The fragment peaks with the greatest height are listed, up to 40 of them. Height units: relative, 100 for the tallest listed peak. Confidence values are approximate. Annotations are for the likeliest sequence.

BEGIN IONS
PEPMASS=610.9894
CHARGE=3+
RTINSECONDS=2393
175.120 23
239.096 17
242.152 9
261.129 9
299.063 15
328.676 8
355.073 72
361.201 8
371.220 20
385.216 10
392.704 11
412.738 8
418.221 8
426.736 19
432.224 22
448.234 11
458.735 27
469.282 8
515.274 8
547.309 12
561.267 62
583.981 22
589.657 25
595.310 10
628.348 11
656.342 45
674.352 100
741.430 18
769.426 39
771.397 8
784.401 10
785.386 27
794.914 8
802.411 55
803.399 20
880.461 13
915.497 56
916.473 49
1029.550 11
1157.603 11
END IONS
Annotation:
y1 175.120
y3 432.224
y4 561.267
y5 674.352
y6 802.411
y7 915.497
y12 2+ 794.914
b5 656.342
b5 2+ 328.676
b6 769.426
b6 2+ 385.216
b7 916.473
b7 2+ 458.735
b8 1029.550
b8 2+ 515.274
b9 1157.603
y6-H2O 784.401
y6-NH3 785.386
y6-H2O 2+ 392.704
a5 628.348
a6 741.430
p-CH4SO 3+ 589.657
internal-QI 242.152
internal-IM[+15.9949] 261.129
Best hit: LEREQIM[+15.9949]LQIEQER
Reliability: very high, 99%
Modified residues: oxidation on M7; Calculated monoisotopic mass: 1829.9305 Da; Bonds covered: 9 of 13; From protein: MAP7 domain-containing protein 2 (MAP7D2, Q96T17); Organism: Homo sapiens; Neutral mass: 1829.946 Da; Order not shown by the fragments: L1-E2, R3-Q5, Q12-E13

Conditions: The sample under study is from Homo sapiens. The sample was digested using trypsin. Precursors were fragmented using HCD.